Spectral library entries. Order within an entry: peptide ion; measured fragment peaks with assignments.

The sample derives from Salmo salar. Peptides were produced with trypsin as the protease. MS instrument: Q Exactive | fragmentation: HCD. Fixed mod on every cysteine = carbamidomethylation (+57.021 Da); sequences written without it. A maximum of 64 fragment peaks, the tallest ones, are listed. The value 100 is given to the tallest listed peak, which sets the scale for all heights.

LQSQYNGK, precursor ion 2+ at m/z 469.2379
[101.071, 6] immonium Q
[129.102, 19] y1-H2O
[130.086, 5] y1-NH3
[131.109, 9]
[131.118, 100]
[136.076, 11] immonium Y
[140.708, 4]
[147.113, 11] y1
[181.060, 7]
[186.124, 9] y2-H2O
[198.089, 5] int QS-H2O
[199.071, 9]
[204.134, 30] y2
[208.097, 23]
[216.098, 47] int QS
[225.123, 33] b2-NH3
[242.150, 40] b2
[278.113, 6] int YN
[283.139, 7]
[294.145, 5]
[301.150, 15] y3-NH3
[309.118, 12]
[311.171, 6] b3-H2O
[318.178, 36] y3
[327.130, 7]
[379.159, 8] int SQY
[386.664, 7]
[394.688, 9]
[397.285, 5]
[403.692, 34] y7-H2O²⁺
[405.607, 5]
[425.605, 5]
[436.611, 5]
[451.725, 6]
[464.213, 16] y4-NH3
[481.240, 33] y4
[485.180, 5]
[591.284, 8]
[592.273, 10] y5-NH3
[624.179, 6]
[679.305, 9] y6-NH3
[696.329, 87] y6
[789.342, 6]
[807.364, 21] y7-NH3
[808.355, 7]
[824.389, 10] y7
Estimated confidence: high

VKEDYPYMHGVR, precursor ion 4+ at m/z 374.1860
[104.054, 5] immonium M
[110.071, 16] immonium H
[116.071, 3]
[119.049, 6]
[123.726, 3]
[129.102, 39] int GV-CO
[136.076, 100] immonium Y
[157.097, 3] int GV
[158.092, 3] y1-NH3
[173.907, 3]
[175.119, 15] y1
[181.062, 3]
[195.088, 4] int HG
[199.108, 3]
[199.180, 7]
[202.121, 3]
[219.113, 6]
[227.066, 6] int ED-H2O
[228.171, 8] b2
[233.129, 38] int YP-CO
[234.638, 27] y4²⁺
[236.624, 7] b4²⁺
[240.134, 4]
[245.076, 6] int ED
[247.145, 6]
[251.119, 3]
[261.124, 21] int YP
[267.116, 8]
[268.128, 5]
[269.106, 7] int MH
[274.186, 3] y2
[275.141, 3]
[282.638, 5]
[286.136, 3]
[287.147, 10] y7³⁺
[288.007, 3]
[294.156, 4] int HGV
[295.153, 3]
[295.644, 8]
[300.158, 12] y5²⁺
[304.156, 11]
[329.185, 9]
[331.209, 21] y3
[332.217, 5]
[355.161, 2]
[358.069, 5]
[381.690, 11] y6²⁺
[392.161, 3]
[401.166, 9]
[404.179, 5]
[430.216, 23] y7²⁺
[458.273, 8]
[468.268, 36] y4
[472.238, 9] b4
[491.215, 5]
[508.237, 6]
[522.274, 4]
[536.235, 7] int KEDY
[599.307, 38] y5
[635.306, 3] b5
[762.370, 22] y6
[859.422, 5] y7
[868.546, 2]
[1272.432, 3]
Estimated confidence: very high

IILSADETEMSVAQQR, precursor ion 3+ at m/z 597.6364
[101.071, 23] immonium Q
[102.055, 19] immonium E
[104.053, 47] immonium M
[105.066, 6]
[110.071, 9]
[114.537, 6]
[120.081, 13]
[129.102, 49]
[130.085, 7]
[136.075, 95]
[147.113, 14]
[159.077, 7] int SA
[159.113, 15] int SV-CO
[173.128, 28] int LS-CO
[175.119, 31] y1
[183.112, 8] int LS-H2O
[187.107, 9] int SV
[191.085, 8]
[199.180, 90] a2
[200.103, 11] int AQ
[201.123, 26] int LS
[204.134, 21]
[207.113, 11]
[213.086, 9] int ET-H2O
[216.099, 11]
[225.097, 16]
[227.175, 53] b2
[231.097, 8] int ET
[240.134, 8]
[243.133, 12]
[245.077, 15] int DE
[249.159, 30]
[250.118, 14]
[286.149, 8] y2-NH3
[303.176, 19] y2
[315.166, 7]
[333.176, 10]
[333.859, 7]
[340.258, 6] b3
[354.140, 21]
[413.221, 9]
[431.238, 30] y3
[462.221, 7]
[467.226, 30]
[485.245, 8] y4-NH3
[502.273, 100] y4
[533.222, 23]
[541.941, 6]
[575.302, 11]
[580.304, 20]
[595.759, 7]
[601.341, 44] y5
[603.334, 9]
[649.326, 12]
[688.372, 77] y6
[723.037, 6]
[729.981, 8]
[757.384, 8]
[795.383, 17]
[797.403, 11]
[819.415, 34] y7
[905.802, 7]
[948.466, 11]
[960.215, 7]
Estimated confidence: very high